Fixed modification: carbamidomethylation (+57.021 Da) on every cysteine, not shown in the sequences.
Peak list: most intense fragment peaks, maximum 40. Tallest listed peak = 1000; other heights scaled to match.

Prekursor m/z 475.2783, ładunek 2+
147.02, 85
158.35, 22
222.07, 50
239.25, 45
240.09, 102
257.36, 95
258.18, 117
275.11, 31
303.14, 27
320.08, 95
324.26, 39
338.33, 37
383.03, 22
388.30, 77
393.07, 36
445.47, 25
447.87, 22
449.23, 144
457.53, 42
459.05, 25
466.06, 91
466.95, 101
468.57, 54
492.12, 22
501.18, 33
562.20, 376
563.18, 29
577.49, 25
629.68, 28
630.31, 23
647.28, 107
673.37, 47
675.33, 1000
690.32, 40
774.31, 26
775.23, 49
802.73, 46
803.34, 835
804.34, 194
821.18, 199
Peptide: YRELIQK
Confidence: 98%
Runners-up: none found
Calculated mass: 948.5393 Da
Explained intensity: 73%
Backbone bonds with an ion: 5 of 6
Protein: Small ribosomal subunit protein uS15 (rpsO, A0A2T5IRE1)
Taxon: Trichococcus patagoniensis
Neutral mass: 948.542 Da
Stretches of unproven order: Y1-R2
Identified fragments:
ion	m/z
b5	675.33
b6	803.34
b4	562.20
b6 13C	804.34
b3	449.23
a5	647.28
parent-17^2	466.95
b2	320.08
parent-18^2	466.06
y1	147.02
y3	388.30
y4	501.18
y2	275.11
b4 13C	563.18
b2-17	303.14
y5	630.31

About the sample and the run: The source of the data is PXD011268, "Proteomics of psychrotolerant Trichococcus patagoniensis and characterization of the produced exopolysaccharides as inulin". The sample under study is from Trichococcus patagoniensis. The sample: strain: DSM 18806T; material: cells; treatment: growth at 30 °C; extract: French press lysate, in-gel tryptic digest; fraction: gel slice d. Enzyme: trypsin. Instrument and fragmentation method: LTQ Orbitrap, CID. Fragment masses are of low resolution, good to about 0.5 m/z.